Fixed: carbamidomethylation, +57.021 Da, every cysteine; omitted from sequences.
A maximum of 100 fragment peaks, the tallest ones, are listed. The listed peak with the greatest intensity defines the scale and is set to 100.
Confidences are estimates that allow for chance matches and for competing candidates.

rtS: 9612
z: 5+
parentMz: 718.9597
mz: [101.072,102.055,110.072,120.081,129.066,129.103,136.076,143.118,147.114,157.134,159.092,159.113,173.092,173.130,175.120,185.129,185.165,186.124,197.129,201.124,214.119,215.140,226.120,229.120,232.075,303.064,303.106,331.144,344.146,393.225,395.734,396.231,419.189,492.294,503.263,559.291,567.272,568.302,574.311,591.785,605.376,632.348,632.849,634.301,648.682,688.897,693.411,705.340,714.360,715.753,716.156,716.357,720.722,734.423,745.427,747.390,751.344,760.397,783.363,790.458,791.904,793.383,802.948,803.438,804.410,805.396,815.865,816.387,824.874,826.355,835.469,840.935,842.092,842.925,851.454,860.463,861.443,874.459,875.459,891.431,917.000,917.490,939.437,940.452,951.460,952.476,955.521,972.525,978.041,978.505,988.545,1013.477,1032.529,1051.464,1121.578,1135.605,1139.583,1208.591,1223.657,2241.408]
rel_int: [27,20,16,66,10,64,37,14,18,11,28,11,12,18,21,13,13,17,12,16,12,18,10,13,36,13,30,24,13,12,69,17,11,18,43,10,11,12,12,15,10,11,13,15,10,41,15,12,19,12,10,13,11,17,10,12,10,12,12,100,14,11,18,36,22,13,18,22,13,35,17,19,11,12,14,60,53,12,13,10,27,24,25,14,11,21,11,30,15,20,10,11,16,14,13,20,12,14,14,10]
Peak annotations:
175.120  y1 +R
393.225  y3 +FA
492.294  y4 +V
605.376  y5 +I
734.423  y6 +E
835.469  y7 +T
972.525  y8 +H
1135.605  y9 +Y
568.302  y9^2
632.348  y10^2 +K
688.897  y11^2 +L
745.427  y12^2 +I
802.948  y13^2 +D
860.463  y14^2 +D
917.000  y15^2 +L
1139.583  y19^2
842.092  y21^3 +DM
232.075  b2 +AC
331.144  b3 +V
567.272  b5 +VH
826.355  b8 +GSD
939.437  b9 +L
591.785  b11^2 +KD
751.344  b14^2 +MTS
815.865  b15^2 +E
1051.464  b19^2
559.291  y9-18^2
851.454  y14-18^2
344.146  LDD internal
101.072  Imm-Q
102.055  Imm-E
110.072  Imm-H
120.081  Imm-F
136.076  Imm-Y
632.849  y10^2+i
What it could be: {"ACVVHGSDLKDMTSEQLDDILKYHTEIVFAR": "almost certain, 99%"}
PTMs: only the fixed ones | Intensity explained: 38% | Backbone bonds with an ion: 24 of 30 | From protein: Sodium/potassium-transporting ATPase subunit alpha-1 (ATP1A1, P05023) | Precursor neutral mass: 3589.762 Da | Order not shown by the fragments: A1-C2, V4-H5, G6-D8, T13-S14, F29-A30

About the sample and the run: This one is from Homo sapiens. Recorded for this sample: material: brain tissue; clinical group: idiopathic Parkinson's disease. For digestion, trypsin was used. Instrument: Q Exactive HF (fragmentation by HCD).